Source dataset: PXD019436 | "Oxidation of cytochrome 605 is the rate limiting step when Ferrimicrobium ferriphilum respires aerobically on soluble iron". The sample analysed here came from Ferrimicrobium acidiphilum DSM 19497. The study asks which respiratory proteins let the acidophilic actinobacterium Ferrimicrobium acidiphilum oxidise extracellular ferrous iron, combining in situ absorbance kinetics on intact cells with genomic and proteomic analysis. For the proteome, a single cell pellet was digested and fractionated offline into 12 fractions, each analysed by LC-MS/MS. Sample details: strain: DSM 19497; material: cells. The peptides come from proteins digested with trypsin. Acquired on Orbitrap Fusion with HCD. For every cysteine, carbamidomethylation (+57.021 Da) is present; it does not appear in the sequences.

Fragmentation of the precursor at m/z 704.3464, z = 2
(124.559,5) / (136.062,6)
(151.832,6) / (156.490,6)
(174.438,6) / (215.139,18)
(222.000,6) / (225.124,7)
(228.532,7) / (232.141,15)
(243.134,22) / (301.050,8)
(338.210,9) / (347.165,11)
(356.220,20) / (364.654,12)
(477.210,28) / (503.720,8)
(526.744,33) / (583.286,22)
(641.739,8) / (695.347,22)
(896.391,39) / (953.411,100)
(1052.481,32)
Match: EILVGPAHEN[Deamidated]DGR, 95%
Elemental formula: C59H94N18O22 | Calculated monoisotopic mass: 1406.6790 Da | Mass error: -0.5 ppm | Explained intensity: 86% | From protein: Putative oxidoreductase (FEAC_05060, A0A0D8FWX2) | Organism: Ferrimicrobium acidiphilum | Observed mass: 1406.678 Da | Order taken from the database: E1-I2, P6-A7, H8-N10, G12-R13
Peak labels:
| m/z | ion |
|---|---|
| 953.411 | y9 |
| 896.391 | y8 |
| 526.744 | y10(2+) |
| 1052.481 | y10 |
| 477.210 | y9(2+) |
| 243.134 | b2 |
| 695.347 | precursor-H2O(2+) |
| 583.286 | y11(2+) |
| 356.220 | b3 |
| 215.139 | a2 |
| 232.141 | y2 |
| 364.654 | y6(2+) |
| 347.165 | y3 |
| 338.210 | b3-H2O |
| 225.124 | b2-H2O |